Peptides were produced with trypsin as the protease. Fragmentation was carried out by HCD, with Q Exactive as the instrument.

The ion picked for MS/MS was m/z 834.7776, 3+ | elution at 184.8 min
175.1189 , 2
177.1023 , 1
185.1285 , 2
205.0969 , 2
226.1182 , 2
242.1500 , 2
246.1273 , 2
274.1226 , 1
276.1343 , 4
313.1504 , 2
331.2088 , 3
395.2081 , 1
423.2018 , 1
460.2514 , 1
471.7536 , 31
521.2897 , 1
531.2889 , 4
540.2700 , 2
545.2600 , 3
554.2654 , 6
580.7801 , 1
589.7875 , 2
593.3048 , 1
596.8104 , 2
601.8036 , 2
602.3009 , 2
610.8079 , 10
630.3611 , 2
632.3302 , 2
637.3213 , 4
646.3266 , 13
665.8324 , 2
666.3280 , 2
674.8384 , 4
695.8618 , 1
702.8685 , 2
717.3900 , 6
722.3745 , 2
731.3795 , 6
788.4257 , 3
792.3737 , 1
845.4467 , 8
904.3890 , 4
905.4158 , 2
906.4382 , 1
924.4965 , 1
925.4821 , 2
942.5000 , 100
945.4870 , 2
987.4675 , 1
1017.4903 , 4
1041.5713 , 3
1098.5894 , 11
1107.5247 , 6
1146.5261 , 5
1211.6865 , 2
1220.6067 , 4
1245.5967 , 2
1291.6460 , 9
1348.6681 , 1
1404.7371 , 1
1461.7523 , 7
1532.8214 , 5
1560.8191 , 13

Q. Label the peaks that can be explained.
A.
175.1189,y1 +R
331.2088,y3 +GV
460.2514,y4 +E
531.2889,y5 +A
630.3611,y6 +V
717.3900,y7 +S
788.4257,y8 +A
845.4467,y9 +G
942.5000,y10 +P
471.7536,y10^2
1041.5713,y11 +V
521.2897,y11^2
1098.5894,y12 +G
274.1226,b2 +C[+57.0215]L
1107.5247,b9
554.2654,b9^2
1220.6067,b10 +L
610.8079,b10^2
1291.6460,b11 +A
646.3266,b11^2
1404.7371,b12 +L
702.8685,b12^2
1461.7523,b13 +G
731.3795,b13^2
1560.8191,b14 +V
924.4965,y10-18
925.4821,y10-17
545.2600,b9-18^2
601.8036,b10-18^2
602.3009,b10-17^2
637.3213,b11-18^2
722.3745,b13-18^2
246.1273,a2
1532.8214,a14
185.1285,int(LA)
226.1182,int(PGA)
242.1500,int(ALG)
313.1504,int(PGAS)

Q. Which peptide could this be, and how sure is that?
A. {"C[+57.0215]LNGLRETYLALGVPGASVAEGVR": "confident"}

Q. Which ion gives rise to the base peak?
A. Identity of m/z 942.5000: y10 - the last 10 residues (PGASVAEGVR), charge 1+.

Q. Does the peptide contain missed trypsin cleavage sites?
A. 1 missed, following R6.

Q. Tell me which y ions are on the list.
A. y1, y3, y4, y5, y6, y7, y8, y9, y10, y11 and y12.